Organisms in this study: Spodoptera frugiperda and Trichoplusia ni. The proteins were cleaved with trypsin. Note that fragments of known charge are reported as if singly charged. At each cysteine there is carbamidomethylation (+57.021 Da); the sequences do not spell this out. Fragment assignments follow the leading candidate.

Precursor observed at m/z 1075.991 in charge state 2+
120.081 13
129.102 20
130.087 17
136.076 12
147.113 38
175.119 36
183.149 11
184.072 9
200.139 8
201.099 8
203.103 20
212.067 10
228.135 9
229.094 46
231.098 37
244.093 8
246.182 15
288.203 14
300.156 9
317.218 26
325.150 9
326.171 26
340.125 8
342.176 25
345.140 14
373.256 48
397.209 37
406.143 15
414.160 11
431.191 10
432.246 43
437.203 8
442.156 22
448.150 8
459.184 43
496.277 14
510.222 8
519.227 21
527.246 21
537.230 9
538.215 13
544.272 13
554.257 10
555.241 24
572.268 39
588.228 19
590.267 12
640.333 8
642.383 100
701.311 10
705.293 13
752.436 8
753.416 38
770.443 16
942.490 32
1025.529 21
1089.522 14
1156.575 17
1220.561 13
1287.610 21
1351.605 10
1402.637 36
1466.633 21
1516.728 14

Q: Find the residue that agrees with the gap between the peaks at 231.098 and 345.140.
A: The peaks are 114.042 apart, matching asparagine (N) with residue mass 114.043.

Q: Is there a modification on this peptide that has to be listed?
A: Yes, list oxidation on M10.

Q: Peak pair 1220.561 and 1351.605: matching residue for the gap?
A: Here the gap is 131.044, a match for methionine (M) with its residue mass of 131.040.

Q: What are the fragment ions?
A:
  147.113 y1 +K
  246.182 y2 +V
  317.218 y3 +A
  432.246 y4 +D
  642.383 y6 +PI
  770.443 y7 +Q
  942.490 y9 +GD
  1089.522 y10 +M(+15.99)
  1220.561 y11 +M
  1351.605 y12 +M
  1466.633 y13 +D
  231.098 b2 +TE
  345.140 b3 +N
  459.184 b4 +N
  572.268 b5 +L
  129.102 y1-H2O
  130.087 y1-NH3
  752.436 y7-H2O
  753.416 y7-NH3
  1025.529 y10-CH4SO
  1156.575 y11-CH4SO
  1287.610 y12-CH4SO
  1402.637 y13-CH4SO
  442.156 b4-NH3
  554.257 b5-H2O
  555.241 b5-NH3
  203.103 a2
  431.191 a4
  544.272 a5
  200.139 int. NL-CO
  201.099 int. NN-CO
  228.135 int. NL
  229.094 int. NN
  244.093 int. EN
  300.156 int. IDA
  326.171 int. PID
  342.176 int. NNL
  397.209 int. PIDA
  448.150 int. M(+15.99)GDQ
  496.277 int. PIDAV

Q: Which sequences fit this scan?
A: TENNLLDMMM(+15.99)GDQPIDAVK
Match confidence: fairly confident

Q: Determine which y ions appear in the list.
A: y1, y2, y3, y4, y6, y7, y9, y10, y11, y12 and y13.

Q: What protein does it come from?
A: SFRICE_029893 (SFRICE_029893, A0A2H1WSE2, Spodoptera frugiperda), residues 223 to 241; the same sequence is also encoded elsewhere (other genes: 1).

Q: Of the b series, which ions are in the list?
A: b2, b3, b4 and b5.